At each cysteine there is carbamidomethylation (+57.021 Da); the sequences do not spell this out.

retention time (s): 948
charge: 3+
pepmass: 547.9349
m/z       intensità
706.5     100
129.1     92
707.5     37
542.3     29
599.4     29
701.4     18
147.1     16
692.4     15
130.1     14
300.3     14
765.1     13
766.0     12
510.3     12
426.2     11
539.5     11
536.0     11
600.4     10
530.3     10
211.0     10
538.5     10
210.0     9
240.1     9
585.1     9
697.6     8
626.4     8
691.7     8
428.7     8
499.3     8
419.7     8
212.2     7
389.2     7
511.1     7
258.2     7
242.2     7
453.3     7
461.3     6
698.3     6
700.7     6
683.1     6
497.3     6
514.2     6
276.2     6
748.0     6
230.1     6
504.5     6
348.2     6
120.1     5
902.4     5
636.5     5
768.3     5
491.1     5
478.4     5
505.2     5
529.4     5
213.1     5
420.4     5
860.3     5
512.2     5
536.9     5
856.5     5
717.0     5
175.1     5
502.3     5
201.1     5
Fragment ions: nothing assigned
Peptide call: unidentified

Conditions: In terms of species, the sample is from Homo sapiens. The sample: material: cerebrospinal fluid. Protease for the digest: trypsin. The instrument in this experiment was Orbitrap Fusion Lumos; ions were fragmented by HCD. The fragment scans are low resolution (about ±0.5 m/z).